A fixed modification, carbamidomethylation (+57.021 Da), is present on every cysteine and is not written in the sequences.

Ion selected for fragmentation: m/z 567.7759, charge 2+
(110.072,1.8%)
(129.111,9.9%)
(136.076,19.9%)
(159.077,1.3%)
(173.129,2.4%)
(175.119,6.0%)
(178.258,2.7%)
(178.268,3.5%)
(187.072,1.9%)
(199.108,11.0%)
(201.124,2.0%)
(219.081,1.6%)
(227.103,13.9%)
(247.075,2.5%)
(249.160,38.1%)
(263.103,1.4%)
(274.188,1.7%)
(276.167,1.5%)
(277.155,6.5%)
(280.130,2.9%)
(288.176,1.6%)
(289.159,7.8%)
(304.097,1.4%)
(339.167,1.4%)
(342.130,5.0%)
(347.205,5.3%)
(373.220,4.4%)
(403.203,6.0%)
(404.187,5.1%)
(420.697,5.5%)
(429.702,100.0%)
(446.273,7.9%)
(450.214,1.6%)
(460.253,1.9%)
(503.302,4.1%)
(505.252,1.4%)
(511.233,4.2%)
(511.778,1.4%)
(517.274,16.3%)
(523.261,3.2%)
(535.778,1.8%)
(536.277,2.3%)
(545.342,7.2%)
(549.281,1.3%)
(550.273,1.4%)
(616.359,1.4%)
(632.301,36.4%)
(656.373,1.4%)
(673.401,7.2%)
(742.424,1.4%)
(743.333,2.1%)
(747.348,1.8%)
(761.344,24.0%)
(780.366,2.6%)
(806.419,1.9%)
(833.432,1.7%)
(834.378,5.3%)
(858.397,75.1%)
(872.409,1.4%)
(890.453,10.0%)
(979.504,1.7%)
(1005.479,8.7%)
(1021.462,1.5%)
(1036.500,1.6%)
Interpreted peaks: 429.702 = y8^2, 858.397 = y8, 249.160 = a2, 632.301 = y6, 761.344 = y7, 136.076 = immonium Y, 517.274 = y5, 227.103 = internal PE, 199.108 = internal PT, 277.155 = b2, 175.119 = y1, 420.697 = y8-18^2, 342.130 = internal PED, 373.220 = y3, 511.233 = y9^2, 743.333 = y7-18, 460.253 = y4, 1021.462 = y9, 276.167 = y2
Proposed peptide: LYPEDGSPTR [confident, 99%]
Formula: C49H75N13O18 | Precursor mass error: +1.7 ppm | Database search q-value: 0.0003 | Source protein: Deoxyguanosinetriphosphate triphosphohydrolase-like protein (RHE_CH01817, Q2K976) | Residues: 29-38 | Residues whose order the peaks leave open: none
Likely co-fragmented peptide: MDGCQVVATR [z=2] - 247.075 = b2, 304.097 = b3, 347.205 = y3, 446.273 = y4, 545.342 = y5, 673.401 = y6, 833.432 = y7, 890.453 = y8, 1005.479 = y9

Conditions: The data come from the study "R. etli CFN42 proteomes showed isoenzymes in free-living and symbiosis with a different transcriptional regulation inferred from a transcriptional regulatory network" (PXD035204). The origin of the sample is Rhizobium etli CFN 42. Proteins were subjected to digestion with trypsin. Instrument: LTQ; fragmentation: HCD.